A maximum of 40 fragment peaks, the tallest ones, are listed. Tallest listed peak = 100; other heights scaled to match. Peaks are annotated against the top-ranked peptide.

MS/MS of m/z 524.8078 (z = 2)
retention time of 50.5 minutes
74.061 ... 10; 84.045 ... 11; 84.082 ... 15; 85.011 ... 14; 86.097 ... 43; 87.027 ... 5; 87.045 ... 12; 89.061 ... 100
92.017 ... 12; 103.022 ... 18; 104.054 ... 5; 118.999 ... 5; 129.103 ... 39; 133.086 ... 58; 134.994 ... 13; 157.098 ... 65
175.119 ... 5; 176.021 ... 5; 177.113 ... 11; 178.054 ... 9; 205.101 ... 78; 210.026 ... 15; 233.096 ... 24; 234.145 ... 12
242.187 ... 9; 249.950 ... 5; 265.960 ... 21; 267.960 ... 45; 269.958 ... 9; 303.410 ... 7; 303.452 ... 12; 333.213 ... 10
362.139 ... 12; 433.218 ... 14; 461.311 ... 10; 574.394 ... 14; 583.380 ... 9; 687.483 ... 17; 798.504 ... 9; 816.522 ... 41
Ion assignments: a2 (205.10) | immonium L/I (86.10) | y7 (816.52) | y1-H2O (129.10) | b2 (233.10) | y6 (687.48) | immonium K-NH3 (84.08) | y5 (574.39) | y2 (234.15) | b3 (362.14) | immonium E-H2O (84.05) | a1 (74.06) | y3 (333.21) | y4 (461.31) | y7-H2O (798.50) | immonium M (104.05)
Candidate: TMELLKVSK - firm, 99%
Molecular formula: C46H85N11O14S
Precursor mass error: +1.2 ppm
Cleavages seen: 6 of 8
Protein's organism: Drosophila virilis
Precursor neutral mass: 1047.601 Da
Stretches of unproven order: T1-M2, S8-K9

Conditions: Sample: Drosophila virilis. The sample: treatment: FLAG pull-down of MSL2vir-FLAG; extract: anti-FLAG affinity purification, on-bead tryptic digest. Protease for the digest: trypsin. Note that the data were acquired on Q Exactive HF with HCD fragmentation.